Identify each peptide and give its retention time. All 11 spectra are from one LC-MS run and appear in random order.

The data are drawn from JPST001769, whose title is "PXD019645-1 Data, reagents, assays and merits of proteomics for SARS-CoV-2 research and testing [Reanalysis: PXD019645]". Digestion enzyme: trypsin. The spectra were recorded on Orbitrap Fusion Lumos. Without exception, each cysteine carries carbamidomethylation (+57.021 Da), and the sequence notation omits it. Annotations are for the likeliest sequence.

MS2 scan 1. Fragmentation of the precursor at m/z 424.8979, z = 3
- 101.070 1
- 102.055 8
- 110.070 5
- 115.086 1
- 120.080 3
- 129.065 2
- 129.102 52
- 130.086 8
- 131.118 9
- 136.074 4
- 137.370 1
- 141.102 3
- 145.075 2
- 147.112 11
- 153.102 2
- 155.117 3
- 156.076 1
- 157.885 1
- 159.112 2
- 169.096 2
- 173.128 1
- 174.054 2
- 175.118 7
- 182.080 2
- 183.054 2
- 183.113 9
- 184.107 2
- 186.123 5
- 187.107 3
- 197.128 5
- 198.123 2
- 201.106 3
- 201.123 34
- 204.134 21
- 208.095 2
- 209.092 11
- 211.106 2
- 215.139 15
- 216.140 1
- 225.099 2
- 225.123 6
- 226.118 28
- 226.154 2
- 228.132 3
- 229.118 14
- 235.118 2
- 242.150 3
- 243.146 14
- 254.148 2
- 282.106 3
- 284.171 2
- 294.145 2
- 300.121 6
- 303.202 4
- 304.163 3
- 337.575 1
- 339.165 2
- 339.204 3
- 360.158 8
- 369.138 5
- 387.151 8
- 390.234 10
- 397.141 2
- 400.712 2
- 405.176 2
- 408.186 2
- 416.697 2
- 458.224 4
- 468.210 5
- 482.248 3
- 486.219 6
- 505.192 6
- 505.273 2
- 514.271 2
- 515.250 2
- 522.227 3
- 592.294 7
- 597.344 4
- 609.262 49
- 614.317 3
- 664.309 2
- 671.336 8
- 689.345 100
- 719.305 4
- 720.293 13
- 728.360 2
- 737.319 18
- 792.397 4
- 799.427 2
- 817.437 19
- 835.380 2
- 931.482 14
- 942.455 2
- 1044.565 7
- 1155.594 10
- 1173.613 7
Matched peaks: y1 (147.112), y2 (204.134), y3 (303.202), y4 (390.234), y6 (592.294), y7 (689.345), y8 (817.437), y9 (931.482), y10 (1044.565), y11 (1173.613), b2 (229.118), y1-H2O (129.102), y1-NH3 (130.086), y2-H2O (186.123), y2-NH3 (187.107), y7-H2O (671.336), y8-H2O (799.427), y8-NH3++ (400.712), y10-NH3++ (514.271), y11-H2O (1155.594), b2-H2O (211.106), a2 (201.123), internal KP (226.154), internal LN (228.132), internal NK (243.146), internal PSD-H2O (282.106), internal PSD (300.121), internal PSDS (387.151), internal PSDSV (486.219), imm(E) (102.055)
Call: VELNKPSDSVGK
Certainty: 0.99
RT (min): 4.4

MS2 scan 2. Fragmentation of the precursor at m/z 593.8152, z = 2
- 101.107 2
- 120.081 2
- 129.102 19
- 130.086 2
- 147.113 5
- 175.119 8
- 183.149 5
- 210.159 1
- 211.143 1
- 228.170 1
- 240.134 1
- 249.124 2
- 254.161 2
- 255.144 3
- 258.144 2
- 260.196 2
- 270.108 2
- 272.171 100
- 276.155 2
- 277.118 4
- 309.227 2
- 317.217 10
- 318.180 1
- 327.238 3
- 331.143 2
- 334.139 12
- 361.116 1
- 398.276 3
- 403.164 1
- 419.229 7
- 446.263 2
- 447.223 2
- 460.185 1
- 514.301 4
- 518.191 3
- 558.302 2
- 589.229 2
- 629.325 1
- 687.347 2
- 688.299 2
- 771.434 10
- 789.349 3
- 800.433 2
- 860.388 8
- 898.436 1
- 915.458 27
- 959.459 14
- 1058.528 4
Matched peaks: y1 (175.119), y2 (272.171), y5 (629.325), y6 (789.349), y7 (860.388), y8 (959.459), y9 (1058.528), b2 (228.170), b3 (327.238), b4 (398.276), b5 (558.302), b6 (687.347), b7 (800.433), b8 (915.458), y2-H2O (254.161), y2-NH3 (255.144), b2-H2O (210.159), b2-NH3 (211.143), b3-H2O (309.227), b8-NH3 (898.436), a1 (101.107), internal VAC (331.143), internal ACE (361.116), internal CEL (403.164), internal VACE (460.185), internal CELD (518.191)
Call: KVVACELDPR
Certainty: 0.99
RT (min): 5.1

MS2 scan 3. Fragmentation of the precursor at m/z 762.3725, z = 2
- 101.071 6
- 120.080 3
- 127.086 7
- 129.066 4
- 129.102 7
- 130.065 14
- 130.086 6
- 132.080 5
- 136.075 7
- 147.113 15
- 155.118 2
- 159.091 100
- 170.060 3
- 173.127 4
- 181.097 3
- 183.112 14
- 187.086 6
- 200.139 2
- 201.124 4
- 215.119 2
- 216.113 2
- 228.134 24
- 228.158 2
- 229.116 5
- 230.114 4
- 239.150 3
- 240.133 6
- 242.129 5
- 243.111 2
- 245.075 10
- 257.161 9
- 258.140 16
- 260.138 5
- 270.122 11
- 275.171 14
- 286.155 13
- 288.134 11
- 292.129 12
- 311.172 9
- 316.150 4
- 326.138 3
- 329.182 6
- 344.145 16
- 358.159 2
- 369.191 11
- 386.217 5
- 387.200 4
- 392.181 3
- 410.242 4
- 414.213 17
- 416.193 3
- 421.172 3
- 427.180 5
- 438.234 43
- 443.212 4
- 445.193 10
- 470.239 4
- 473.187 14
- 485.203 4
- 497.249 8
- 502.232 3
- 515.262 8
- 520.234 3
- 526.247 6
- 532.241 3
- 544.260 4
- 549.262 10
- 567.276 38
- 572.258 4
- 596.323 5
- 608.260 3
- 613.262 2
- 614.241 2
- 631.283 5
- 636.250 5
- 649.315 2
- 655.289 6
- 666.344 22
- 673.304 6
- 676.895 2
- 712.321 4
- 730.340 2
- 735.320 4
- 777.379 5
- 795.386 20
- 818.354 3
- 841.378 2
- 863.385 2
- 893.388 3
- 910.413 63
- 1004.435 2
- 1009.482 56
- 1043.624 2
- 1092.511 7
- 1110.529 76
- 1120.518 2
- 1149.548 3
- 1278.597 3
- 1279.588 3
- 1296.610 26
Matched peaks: y1 (147.113), y2 (275.171), y3 (438.234), y4 (567.276), y5 (666.344), y6 (795.386), y7 (910.413), y8 (1009.482), y9 (1110.529), y10 (1296.610), b2 (129.066), b3 (228.134), b4 (414.213), b5 (515.262), y1-H2O (129.102), y1-NH3 (130.086), y2-H2O (257.161), y4-H2O (549.262), y5-NH3 (649.315), y6-H2O (777.379), y7-NH3 (893.388), y9-H2O (1092.511), y10-H2O (1278.597), y10-NH3 (1279.588), b5-H2O (497.249), b6-H2O (596.323), a2 (101.071), a3 (200.139), a4 (386.217), internal TV-CO (173.127), internal TV-H2O (183.112), internal TV (201.124), internal EV (229.116), internal DE (245.075), internal WT-CO (260.138), internal WT-H2O (270.122), internal VW (286.155), internal WT (288.134), internal YQ (292.129), internal TVD (316.150), internal VDE (344.145), internal EVE (358.159), internal VWT-H2O (369.191), internal VWT (387.200), internal VEY (392.181), internal EYQ (421.172), internal VDEV (443.212), internal TVDE (445.193), internal DEVE (473.187), internal WTVD (502.232), imm(Y) (136.075), imm(W) (159.091)
Call: GAVWTVDEVEYQK
Certainty: 0.99
RT (min): 10.5

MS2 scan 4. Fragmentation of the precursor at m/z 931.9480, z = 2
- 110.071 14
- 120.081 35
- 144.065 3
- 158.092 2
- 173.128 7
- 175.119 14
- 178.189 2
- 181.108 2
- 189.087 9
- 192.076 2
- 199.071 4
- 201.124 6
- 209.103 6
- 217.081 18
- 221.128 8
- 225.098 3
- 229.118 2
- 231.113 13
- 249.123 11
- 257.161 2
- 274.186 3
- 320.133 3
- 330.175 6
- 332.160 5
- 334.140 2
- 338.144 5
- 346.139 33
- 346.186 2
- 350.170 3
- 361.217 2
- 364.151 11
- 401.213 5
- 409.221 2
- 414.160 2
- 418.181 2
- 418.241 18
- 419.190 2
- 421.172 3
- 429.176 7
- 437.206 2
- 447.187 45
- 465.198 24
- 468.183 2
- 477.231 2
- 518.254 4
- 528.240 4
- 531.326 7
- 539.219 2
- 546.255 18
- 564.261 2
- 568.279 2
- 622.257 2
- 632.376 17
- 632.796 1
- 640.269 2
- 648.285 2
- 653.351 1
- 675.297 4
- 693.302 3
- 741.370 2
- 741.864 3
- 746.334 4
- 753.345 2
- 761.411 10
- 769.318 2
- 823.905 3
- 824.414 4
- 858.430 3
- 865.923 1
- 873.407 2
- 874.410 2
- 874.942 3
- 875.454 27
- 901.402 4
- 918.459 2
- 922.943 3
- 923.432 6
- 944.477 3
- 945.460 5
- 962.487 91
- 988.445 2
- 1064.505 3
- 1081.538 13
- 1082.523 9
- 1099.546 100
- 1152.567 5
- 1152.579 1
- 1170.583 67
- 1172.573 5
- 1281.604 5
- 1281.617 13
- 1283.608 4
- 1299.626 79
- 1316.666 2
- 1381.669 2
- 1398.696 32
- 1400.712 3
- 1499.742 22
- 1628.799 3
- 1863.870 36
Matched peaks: y1 (175.119), y2 (274.186), y3 (361.217), y4 (418.241), y5 (531.326), y6 (632.376), y7 (761.411), y8 (875.454), y9 (962.487), y10 (1099.546), y11 (1170.583), y12 (1299.626), y13 (1398.696), y14 (1499.742), y15++ (823.905), b2 (217.081), b3 (364.151), b4 (465.198), b5 (564.261), b6 (693.302), b8 (901.402), b9 (988.445), y1-NH3 (158.092), y2-NH3 (257.161), y4-NH3 (401.213), y8-NH3 (858.430), y9-H2O (944.477), y9-NH3 (945.460), y10-H2O (1081.538), y10-NH3 (1082.523), y11-H2O (1152.579), y12-H2O (1281.617), y13-NH3 (1381.669), y14-H2O++ (741.370), y14-NH3++ (741.864), y15-H2O (1628.799), y16-NH3++ (865.923), b2-H2O (199.071), b3-H2O (346.139), b4-H2O (447.187), b5-H2O (546.255), b6-H2O (675.297), b7-H2O (746.334), a2 (189.087), a4 (437.206), a8 (873.407), prec-H2O++ (922.943), prec-NH3++ (923.432), internal TV-CO (173.128), internal AH-CO (181.108), internal TV (201.124), internal AH (209.103), internal TF-CO (221.128), internal HS (225.098), internal VE (229.118), internal TF-H2O (231.113), internal TF (249.123), internal EAH-H2O (320.133), internal TFT-H2O (332.160), internal EAH (338.144), internal TFT (350.170), internal HSNE (468.183), internal FTVE (477.231), imm(H) (110.071), imm(F) (120.081), y15++ isotope (824.414), a8 isotope (874.410)
Call: DTFTVEAHSNETIGSVR
Certainty: 0.99
RT (min): 8.3

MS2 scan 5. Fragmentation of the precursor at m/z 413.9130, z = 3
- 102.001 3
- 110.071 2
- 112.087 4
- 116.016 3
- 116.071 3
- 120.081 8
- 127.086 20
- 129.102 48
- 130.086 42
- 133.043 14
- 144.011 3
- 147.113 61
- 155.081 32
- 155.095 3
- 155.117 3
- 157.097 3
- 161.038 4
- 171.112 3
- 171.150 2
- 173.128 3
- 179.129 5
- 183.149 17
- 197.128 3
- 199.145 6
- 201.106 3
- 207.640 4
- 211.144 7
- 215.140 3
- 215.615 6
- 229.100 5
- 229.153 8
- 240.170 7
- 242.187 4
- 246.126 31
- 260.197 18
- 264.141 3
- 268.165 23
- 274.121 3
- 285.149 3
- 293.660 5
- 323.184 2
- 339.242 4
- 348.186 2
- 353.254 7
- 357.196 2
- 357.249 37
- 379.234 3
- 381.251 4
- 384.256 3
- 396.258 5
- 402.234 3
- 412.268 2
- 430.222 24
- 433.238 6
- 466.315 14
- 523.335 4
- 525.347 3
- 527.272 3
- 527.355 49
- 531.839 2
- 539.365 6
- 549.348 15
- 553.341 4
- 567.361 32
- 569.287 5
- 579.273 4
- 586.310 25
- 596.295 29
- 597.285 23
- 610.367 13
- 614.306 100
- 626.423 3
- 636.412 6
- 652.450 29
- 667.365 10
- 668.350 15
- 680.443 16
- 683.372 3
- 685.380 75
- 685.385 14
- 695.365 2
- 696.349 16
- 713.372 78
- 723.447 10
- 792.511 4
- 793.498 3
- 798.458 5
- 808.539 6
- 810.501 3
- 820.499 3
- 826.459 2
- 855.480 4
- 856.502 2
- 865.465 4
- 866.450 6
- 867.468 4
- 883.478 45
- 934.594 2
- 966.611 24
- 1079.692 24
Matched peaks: y1 (147.113), y2 (260.197), y3 (357.249), y3++ (179.129), y4++ (207.640), y5 (527.355), y6 (626.423), y8 (810.501), y9 (966.611), y10 (1079.692), b2 (274.121), b3 (430.222), b3++ (215.615), b4 (527.272), b4++ (264.141), b5 (614.306), b6 (713.372), b6++ (357.196), b7 (826.459), b8 (883.478), y1-H2O (129.102), y1-NH3 (130.086), y2-H2O (242.187), y4-H2O (396.258), y10-NH3++ (531.839), b5-H2O (596.295), b5-NH3 (597.285), b6-H2O (695.365), b6-NH3 (696.349), b6-H2O++ (348.186), b8-H2O (865.465), b8-NH3 (866.450), b8-H2O++ (433.238), a1 (133.043), a2 (246.126), a3 (402.234), a5 (586.310), a6 (685.380), a8 (855.480), internal GP-CO (127.086), internal GP (155.081), internal LG (171.112), internal PL-CO (183.149), internal PL (211.144), internal LGP (268.165), internal LGPL (381.251), imm(R-NH3) (112.087)
Call: CIRPSVLGPLK
Certainty: 0.99
RT (min): 7.9

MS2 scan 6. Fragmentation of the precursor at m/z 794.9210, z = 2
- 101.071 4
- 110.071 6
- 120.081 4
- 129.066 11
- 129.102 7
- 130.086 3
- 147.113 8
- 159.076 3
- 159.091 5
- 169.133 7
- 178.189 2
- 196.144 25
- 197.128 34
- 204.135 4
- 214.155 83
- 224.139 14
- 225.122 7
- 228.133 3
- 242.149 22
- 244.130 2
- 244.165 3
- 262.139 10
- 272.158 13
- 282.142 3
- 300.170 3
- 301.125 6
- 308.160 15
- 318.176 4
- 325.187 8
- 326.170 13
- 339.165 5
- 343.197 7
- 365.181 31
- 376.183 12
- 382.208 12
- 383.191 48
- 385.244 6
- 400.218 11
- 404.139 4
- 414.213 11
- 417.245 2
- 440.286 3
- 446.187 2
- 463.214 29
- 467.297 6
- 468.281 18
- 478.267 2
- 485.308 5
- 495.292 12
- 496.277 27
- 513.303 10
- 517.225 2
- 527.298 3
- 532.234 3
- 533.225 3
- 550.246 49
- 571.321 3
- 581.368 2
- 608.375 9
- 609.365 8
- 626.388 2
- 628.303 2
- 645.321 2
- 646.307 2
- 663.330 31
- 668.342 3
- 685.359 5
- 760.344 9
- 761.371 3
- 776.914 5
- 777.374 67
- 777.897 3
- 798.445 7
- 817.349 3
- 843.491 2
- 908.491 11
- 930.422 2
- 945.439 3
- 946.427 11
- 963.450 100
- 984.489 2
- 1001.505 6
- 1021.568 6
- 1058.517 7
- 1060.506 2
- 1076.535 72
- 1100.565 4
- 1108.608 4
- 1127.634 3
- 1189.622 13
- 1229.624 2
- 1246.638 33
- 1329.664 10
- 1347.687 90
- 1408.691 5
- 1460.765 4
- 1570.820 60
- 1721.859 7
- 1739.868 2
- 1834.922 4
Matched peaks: y1 (147.113), y2 (262.139), y3 (376.183), y4 (463.214), y5 (550.246), y6 (663.330), y7 (777.374), y8 (963.450), y9 (1076.535), y10 (1189.622), y11 (1246.638), y12 (1347.687), y13 (1460.765), b2 (242.149), b3 (343.197), b4 (400.218), b5 (513.303), b6 (626.388), y1-H2O (129.102), y1-NH3 (130.086), y2-H2O (244.130), y4-NH3 (446.187), y5-H2O (532.234), y6-H2O (645.321), y6-NH3 (646.307), y7-NH3 (760.344), y8-H2O (945.439), y8-NH3 (946.427), y9-H2O (1058.517), y11-NH3 (1229.624), b2-H2O (224.139), b2-NH3 (225.122), b3-H2O (325.187), b3-NH3 (326.170), b4-H2O (382.208), b4-NH3 (383.191), b5-H2O (495.292), b5-NH3 (496.277), b6-H2O (608.375), b6-NH3 (609.365), b8-H2O (908.491), b10-H2O (1108.608), a1 (101.071), a2 (214.155), a5 (485.308), internal TG (159.076), internal NL (228.133), internal ITG (272.158), internal LW (300.170), internal ITGL (385.244), internal SSND (404.139), internal LWN (414.213), internal LLWN (527.298), imm(W) (159.091)
Call: QITGLLWNLSSNDK
Certainty: 0.99
RT (min): 13.7

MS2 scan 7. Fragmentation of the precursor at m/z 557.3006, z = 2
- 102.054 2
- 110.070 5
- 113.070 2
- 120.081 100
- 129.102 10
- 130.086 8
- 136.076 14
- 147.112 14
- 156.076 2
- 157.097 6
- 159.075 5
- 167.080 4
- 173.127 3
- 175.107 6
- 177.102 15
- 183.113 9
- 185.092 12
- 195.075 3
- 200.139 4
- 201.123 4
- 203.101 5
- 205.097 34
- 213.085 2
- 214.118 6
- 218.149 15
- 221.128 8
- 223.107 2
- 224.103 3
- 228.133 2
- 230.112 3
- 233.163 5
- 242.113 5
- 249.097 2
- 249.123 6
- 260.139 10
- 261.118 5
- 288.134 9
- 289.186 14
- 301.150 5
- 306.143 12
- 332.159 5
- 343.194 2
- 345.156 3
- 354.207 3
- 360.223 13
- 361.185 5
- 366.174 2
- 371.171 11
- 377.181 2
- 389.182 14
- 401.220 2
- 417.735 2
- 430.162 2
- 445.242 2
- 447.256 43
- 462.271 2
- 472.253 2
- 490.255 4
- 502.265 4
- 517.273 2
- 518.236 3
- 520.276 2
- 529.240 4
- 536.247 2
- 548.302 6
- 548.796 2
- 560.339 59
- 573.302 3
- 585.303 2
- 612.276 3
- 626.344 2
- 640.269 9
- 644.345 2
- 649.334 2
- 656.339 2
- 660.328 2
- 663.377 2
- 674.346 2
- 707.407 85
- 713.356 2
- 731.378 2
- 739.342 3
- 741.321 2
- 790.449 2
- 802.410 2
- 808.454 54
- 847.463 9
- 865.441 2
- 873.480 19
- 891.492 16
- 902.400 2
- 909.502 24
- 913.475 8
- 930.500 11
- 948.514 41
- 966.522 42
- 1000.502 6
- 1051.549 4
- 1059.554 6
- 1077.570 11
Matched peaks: y1 (147.112), y2 (218.149), y3 (289.186), y4 (360.223), y5 (447.256), y6 (560.339), y7 (707.407), y7++ (354.207), y8 (808.454), y9 (909.502), y10 (966.522), b2 (205.097), b3 (306.143), y1-H2O (129.102), y1-NH3 (130.086), y2-H2O (200.139), y2-NH3 (201.123), y4-NH3 (343.194), y8-H2O (790.449), y9-H2O (891.492), y10-H2O (948.514), b3-H2O (288.134), b4-H2O (389.182), b5-H2O (536.247), b6-H2O (649.334), a2 (177.102), internal GT (159.075), internal TT-CO (175.107), internal TT-H2O (185.092), internal TT (203.101), internal AAA (214.118), internal TF-CO (221.128), internal SAA (230.112), internal TF (249.123), internal SAAA (301.150), imm(F) (120.081)
Call: FGTTFLSAAAK
Certainty: 0.99
RT (min): 10.1

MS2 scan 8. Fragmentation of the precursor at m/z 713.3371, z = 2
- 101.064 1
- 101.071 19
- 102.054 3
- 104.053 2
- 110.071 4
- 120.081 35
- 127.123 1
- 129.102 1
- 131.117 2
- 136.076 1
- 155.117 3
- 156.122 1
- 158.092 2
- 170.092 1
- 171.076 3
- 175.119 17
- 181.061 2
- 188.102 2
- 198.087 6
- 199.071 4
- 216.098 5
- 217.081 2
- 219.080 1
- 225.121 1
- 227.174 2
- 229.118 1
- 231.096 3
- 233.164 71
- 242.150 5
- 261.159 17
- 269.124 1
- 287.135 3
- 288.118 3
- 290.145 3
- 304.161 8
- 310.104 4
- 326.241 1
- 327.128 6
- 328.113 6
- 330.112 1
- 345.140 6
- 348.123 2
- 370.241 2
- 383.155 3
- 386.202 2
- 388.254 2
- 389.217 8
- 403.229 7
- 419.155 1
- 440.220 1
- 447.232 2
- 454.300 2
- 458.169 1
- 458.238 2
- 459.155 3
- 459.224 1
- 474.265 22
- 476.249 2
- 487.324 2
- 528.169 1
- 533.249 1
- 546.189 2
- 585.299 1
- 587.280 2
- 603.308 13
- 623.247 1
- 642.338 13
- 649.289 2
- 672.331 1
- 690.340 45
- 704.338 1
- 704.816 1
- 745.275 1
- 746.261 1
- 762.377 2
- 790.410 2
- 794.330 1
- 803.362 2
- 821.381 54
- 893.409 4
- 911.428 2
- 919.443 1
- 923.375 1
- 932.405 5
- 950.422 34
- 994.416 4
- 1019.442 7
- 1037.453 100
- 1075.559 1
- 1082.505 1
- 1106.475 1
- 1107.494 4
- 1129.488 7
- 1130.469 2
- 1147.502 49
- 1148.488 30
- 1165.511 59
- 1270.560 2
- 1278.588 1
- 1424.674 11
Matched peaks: y1 (175.119), y2 (304.161), y3 (403.229), y4 (474.265), y5 (603.308), y6 (690.340), y7 (821.381), y8 (950.422), y9 (1037.453), y10 (1165.511), y11 (1278.588), b2 (261.159), b3 (389.217), b4 (476.249), y1-NH3 (158.092), y2-NH3 (287.135), y3-NH3 (386.202), y5-H2O (585.299), y6-H2O (672.331), y7-H2O (803.362), y8-H2O (932.405), y9-H2O (1019.442), y10-H2O (1147.502), y10-NH3 (1148.488), b4-H2O (458.238), b4-NH3 (459.224), b5-H2O (587.280), a2 (233.164), prec-NH3++ (704.816), internal QS-CO (188.102), internal QS-H2O (198.087), internal SE-H2O (199.071), internal QS (216.098), internal SE (217.081), internal MS (219.080), internal VE (229.118), internal IQ (242.150), internal SEA (288.118), internal QSE-H2O (327.128), internal SEM-H2O (330.112), internal QSE (345.140), internal SEM (348.123), internal MSEA (419.155), imm(Q) (101.071), imm(E) (102.054), imm(M) (104.053), imm(F) (120.081)
Call: FIQSEMSEAVER
Certainty: 0.99
RT (min): 8.6

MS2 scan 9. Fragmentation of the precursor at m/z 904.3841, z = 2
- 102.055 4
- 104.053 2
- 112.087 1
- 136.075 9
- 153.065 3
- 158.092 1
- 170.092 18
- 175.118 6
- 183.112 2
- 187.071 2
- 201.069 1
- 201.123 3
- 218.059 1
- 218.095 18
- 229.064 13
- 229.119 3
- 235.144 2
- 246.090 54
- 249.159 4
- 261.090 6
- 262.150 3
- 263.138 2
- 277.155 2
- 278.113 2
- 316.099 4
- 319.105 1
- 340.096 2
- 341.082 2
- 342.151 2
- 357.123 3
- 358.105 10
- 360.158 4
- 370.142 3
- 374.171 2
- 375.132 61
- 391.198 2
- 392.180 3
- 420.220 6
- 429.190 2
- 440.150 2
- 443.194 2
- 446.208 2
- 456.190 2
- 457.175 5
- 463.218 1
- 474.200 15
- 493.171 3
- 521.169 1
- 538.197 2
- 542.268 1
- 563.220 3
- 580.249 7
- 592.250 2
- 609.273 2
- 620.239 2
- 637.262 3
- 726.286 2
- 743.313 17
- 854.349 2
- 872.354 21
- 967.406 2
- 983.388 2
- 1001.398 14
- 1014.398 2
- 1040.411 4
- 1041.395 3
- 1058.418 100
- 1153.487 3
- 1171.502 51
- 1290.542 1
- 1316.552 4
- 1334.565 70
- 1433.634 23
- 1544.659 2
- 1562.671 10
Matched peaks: y1 (175.118), y2 (262.150), y4 (420.220), y5 (580.249), y6 (743.313), y7 (872.354), y8 (1001.398), y9 (1058.418), y10 (1171.502), y11 (1334.565), y12 (1433.634), y13 (1562.671), b2 (246.090), b3 (375.132), b4 (474.200), b5 (637.262), y1-NH3 (158.092), y5-NH3 (563.220), y6-NH3 (726.286), y7-H2O (854.349), y8-H2O (983.388), y9-H2O (1040.411), y9-NH3 (1041.395), y10-H2O (1153.487), y11-H2O (1316.552), y13-H2O (1544.659), b2-NH3 (229.064), b3-H2O (357.123), b3-NH3 (358.105), b4-H2O (456.190), b4-NH3 (457.175), b5-NH3 (620.239), a2 (218.095), a4 (446.208), a5 (609.273), internal GE (187.071), internal EV-CO (201.123), internal CG (218.059), internal EV (229.119), internal VY-CO (235.144), internal YL-CO (249.159), internal ME (261.090), internal VY (263.138), internal YL (277.155), internal CGT (319.105), internal MEV (360.158), internal EVY-H2O (374.171), internal EVY (392.180), internal YLGE (463.218), imm(E) (102.055), imm(M) (104.053), imm(R-NH3) (112.087), imm(Y) (136.075)
Call: NMEVYLGEEYCGTSR
Certainty: 0.99
RT (min): 10.4

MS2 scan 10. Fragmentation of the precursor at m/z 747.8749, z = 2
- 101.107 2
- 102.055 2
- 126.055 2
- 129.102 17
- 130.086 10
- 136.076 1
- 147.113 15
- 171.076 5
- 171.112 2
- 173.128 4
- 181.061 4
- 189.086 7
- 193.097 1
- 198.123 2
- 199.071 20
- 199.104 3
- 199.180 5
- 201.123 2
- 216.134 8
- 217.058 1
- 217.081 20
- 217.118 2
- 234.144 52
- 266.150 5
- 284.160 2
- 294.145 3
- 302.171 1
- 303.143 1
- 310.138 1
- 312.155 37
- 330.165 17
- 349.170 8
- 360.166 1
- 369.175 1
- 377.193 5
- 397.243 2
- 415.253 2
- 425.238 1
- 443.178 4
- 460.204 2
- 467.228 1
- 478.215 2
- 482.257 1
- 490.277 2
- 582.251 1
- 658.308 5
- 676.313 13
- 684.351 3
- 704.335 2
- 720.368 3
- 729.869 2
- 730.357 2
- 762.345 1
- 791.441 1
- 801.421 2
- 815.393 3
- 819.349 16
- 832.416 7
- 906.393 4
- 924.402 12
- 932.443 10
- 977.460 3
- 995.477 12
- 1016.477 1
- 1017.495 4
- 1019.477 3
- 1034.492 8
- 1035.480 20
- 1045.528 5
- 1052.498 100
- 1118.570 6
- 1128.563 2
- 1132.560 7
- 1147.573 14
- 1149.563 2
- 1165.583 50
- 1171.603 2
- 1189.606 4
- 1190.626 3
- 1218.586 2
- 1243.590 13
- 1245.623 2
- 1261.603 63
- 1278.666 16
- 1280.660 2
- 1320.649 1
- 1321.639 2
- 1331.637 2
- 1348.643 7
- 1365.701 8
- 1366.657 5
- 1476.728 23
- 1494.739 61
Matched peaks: y1 (147.113), y2 (234.144), y3 (349.170), y4 (478.215), y6 (676.313), y7 (832.416), y8 (995.477), y9 (1052.498), y10 (1165.583), y11 (1278.666), y12 (1365.701), b2 (217.081), b3 (330.165), b11 (1261.603), b12 (1348.643), y1-H2O (129.102), y1-NH3 (130.086), y2-H2O (216.134), y2-NH3 (217.118), y4-H2O (460.204), y6-H2O (658.308), y7-NH3 (815.393), y8-H2O (977.460), y9-H2O (1034.492), y9-NH3 (1035.480), y10-H2O (1147.573), b2-H2O (199.071), b3-H2O (312.155), b4-H2O (425.238), b5-H2O (482.257), b7-H2O (801.421), b10-H2O (1128.563), b11-H2O (1243.590), a1 (102.055), a2 (189.086), a3 (302.171), prec (1494.739), internal IG (171.112), internal SL-CO (173.128), internal SL (201.123), internal GYR (377.193), internal PTED (443.178), internal IGYR (490.277), imm(K) (101.107), imm(Y) (136.076)
Call: ESLIGYRPTEDSK
Certainty: 0.99
RT (min): 6.7

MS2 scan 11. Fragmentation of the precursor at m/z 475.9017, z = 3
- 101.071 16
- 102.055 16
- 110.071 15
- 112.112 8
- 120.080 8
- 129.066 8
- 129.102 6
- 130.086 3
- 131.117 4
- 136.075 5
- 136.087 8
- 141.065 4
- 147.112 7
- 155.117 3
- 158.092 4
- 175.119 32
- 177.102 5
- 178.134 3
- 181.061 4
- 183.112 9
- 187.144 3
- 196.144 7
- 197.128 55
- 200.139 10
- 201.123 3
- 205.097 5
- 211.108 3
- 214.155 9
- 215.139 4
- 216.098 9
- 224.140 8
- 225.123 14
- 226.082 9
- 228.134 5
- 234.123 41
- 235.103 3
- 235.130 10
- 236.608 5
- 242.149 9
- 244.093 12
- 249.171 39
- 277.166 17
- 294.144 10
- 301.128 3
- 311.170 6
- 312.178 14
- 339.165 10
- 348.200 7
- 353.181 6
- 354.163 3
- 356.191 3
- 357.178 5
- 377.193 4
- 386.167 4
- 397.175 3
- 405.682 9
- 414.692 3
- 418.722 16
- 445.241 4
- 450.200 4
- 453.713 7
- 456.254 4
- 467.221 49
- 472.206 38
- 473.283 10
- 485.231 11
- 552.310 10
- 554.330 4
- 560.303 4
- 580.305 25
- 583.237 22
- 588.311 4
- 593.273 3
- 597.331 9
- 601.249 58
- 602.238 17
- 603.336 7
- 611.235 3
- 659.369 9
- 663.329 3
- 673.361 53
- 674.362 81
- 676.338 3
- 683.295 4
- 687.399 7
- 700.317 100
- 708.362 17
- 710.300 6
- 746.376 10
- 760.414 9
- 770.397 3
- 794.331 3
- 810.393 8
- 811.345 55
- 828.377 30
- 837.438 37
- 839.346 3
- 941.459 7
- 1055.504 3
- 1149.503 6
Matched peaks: y1 (175.119), y2 (312.178), y3 (472.206), y3++ (236.608), y4 (601.249), y4++ (301.128), y5 (700.317), y6 (828.377), y6++ (414.692), y7 (941.459), y8 (1055.504), b2 (242.149), b4 (485.231), y1-NH3 (158.092), y4-H2O (583.237), y5-NH3 (683.295), y6-NH3 (811.345), y6-H2O++ (405.682), b2-H2O (224.140), b2-NH3 (225.123), b3-H2O (353.181), b3-NH3 (354.163), b4-H2O (467.221), b5-H2O (580.305), b6-H2O (708.362), a1 (101.071), a2 (214.155), internal NL-CO (200.139), internal EN-CO (216.098), internal EN-H2O (226.082), internal NL (228.134), internal EN (244.093), internal LEN-H2O (339.165), internal NLQ (356.191), internal LEN (357.178), imm(E) (102.055), imm(H) (110.071)
Call: QLENLQVECHR
Certainty: 0.99
RT (min): 5.7